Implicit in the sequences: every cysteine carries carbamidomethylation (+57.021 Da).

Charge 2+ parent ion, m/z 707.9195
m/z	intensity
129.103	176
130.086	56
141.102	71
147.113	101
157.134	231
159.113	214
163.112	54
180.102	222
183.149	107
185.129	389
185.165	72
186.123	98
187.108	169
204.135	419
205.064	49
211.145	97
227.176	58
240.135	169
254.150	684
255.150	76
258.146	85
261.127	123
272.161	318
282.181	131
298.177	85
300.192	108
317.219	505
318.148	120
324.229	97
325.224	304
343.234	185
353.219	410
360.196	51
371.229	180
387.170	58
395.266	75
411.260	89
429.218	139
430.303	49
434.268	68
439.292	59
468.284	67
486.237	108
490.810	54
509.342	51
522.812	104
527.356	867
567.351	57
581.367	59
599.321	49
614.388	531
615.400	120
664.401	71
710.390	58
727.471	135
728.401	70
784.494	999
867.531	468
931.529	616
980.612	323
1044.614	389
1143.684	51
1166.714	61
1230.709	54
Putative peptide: LASVIM[+15.9949]GLSPILGK
Conf.: 99%
Intensity explained: 82% | Bond coverage: 12 of 13 | Protein: Serine/threonine-protein phosphatase 2A 65 kDa regulatory subunit A alpha isoform (PPP2R1A, P30153) | Location: 345-358 | Taxon: Homo sapiens | Residues whose order the peaks leave open: L1-A2
What each peak is: y8 = 784.494; y5 = 527.356; b3-H2O = 254.150; y9 = 931.529; y6 = 614.388; y3 = 317.219; y9-CH4SO = 867.531; y2 = 204.135; b4-H2O = 353.219; y10 = 1044.614; b2 = 185.129; y10-CH4SO = 980.612; b3 = 272.161; a2 = 157.134; a4 = 343.234; b4 = 371.229; y1-H2O = 129.103; y2-NH3 = 187.108; int. ASV-H2O = 240.135; y7 = 727.471; int. IM[+15.9949] = 261.127; int. IM[+15.9949]G = 318.148; y3-NH3 = 300.192; int. PI-CO = 183.149; y10^2 = 522.812; y1 = 147.113; y2-H2O = 186.123; int. PI = 211.145; int. PIL = 324.229; int. LSPI = 411.260; int. ASV = 258.146; int. LSP = 298.177; y12-CH4SO = 1166.714; int. IL = 227.176; b6-CH4SO = 567.351; y1-NH3 = 130.086; y12 = 1230.709; y10-CH4SO^2 = 490.810; y11 = 1143.684; int. VIM[+15.9949] = 360.196; y4 = 430.303; int. M[+15.9949]G = 205.064

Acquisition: The sample was prepared from Homo sapiens. The data were collected using HCD fragmentation.